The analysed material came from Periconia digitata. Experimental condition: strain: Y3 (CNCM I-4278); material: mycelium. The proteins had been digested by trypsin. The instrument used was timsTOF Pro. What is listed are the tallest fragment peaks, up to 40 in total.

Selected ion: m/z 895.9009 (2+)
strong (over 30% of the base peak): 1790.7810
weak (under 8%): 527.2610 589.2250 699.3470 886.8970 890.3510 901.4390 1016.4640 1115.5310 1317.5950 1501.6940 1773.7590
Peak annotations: 527.2610 [y(4)]; 589.2250 [b(5)]; 699.3470 [y(6)]; 886.8970 [precursor-H2O^2]; 890.3510 [b(8)]; 901.4390 [y(8)]; 1016.4640 [y(9)]; 1115.5310 [y(10)]; 1317.5950 [y(12)]; 1501.6940 [y(14)]; 1790.7810 [precursor]
Suggested sequence: C[Carbamidomethyl]EAIDSVDTTATSHQR, probability 90%
Calculated monoisotopic mass: 1789.7901 Da
Intensity explained: 98%
From protein: ATP-dependent 6-phosphofructokinase (PDIGIT_LOCUS13410, A0A9W4XTN0)
Organism: Periconia digitata
Cleavage: one end was not made by the enzyme
Stretches of unproven order: C1-E2, A3-I4, A11-T12, S13-R16